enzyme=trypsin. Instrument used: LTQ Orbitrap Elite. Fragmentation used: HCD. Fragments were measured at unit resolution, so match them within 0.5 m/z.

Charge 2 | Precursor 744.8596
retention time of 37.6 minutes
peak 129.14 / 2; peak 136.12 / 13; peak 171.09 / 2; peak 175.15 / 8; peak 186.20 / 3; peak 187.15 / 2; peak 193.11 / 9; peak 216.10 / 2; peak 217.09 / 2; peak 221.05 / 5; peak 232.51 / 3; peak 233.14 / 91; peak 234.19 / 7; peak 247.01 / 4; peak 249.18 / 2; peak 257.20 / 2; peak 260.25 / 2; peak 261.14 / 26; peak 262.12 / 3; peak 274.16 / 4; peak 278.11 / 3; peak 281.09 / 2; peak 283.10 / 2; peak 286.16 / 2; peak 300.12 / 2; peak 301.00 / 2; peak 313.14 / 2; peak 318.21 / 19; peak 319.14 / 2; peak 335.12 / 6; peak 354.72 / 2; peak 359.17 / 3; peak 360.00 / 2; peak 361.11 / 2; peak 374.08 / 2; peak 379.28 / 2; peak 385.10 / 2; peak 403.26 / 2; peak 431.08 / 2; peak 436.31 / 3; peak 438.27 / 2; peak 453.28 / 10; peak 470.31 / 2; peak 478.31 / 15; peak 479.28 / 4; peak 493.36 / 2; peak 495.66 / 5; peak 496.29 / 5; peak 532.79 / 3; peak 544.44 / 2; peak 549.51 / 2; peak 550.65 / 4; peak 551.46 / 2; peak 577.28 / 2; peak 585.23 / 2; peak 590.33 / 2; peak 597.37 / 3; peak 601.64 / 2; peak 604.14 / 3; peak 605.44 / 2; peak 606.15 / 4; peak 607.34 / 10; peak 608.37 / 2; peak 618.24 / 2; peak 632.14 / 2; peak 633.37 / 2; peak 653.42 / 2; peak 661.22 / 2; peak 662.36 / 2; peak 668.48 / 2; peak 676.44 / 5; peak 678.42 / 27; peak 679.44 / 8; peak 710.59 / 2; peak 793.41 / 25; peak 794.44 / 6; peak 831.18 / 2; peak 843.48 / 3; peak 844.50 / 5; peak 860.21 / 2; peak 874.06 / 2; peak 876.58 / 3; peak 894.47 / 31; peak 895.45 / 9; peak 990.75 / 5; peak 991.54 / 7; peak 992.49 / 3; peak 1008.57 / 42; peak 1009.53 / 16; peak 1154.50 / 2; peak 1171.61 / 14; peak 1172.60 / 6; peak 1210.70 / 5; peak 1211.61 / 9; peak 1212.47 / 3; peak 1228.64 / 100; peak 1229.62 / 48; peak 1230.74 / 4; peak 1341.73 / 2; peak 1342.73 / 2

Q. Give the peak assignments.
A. y1 (175.15) | y2 (274.16) | y4 (478.31) | y5 (607.34) | y6 (678.42) | y7 (793.41) | y8 (894.47) | y9 (1008.57) | y10 (1171.61) | y11 (1228.64) | y12 (1341.73) | b2 (261.14) | b3 (318.21) | y5-NH3 (590.33) | y9-NH3 (991.54) | y11-NH3 (1211.61) | b3-H2O (300.12) | b5-H2O (577.28) | a2 (233.14) | a4 (453.28) | imm. Y (136.12) | y4 13C (479.28) | y5 13C (608.37) | y8 13C (895.45) | y9-NH3 13C (992.49) | y9 13C (1009.53) | y10 13C (1172.60) | y11-NH3 13C (1212.47) | y11 13C (1229.62)

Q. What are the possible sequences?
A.
1) FIGYNTDAEGFVR [0.99]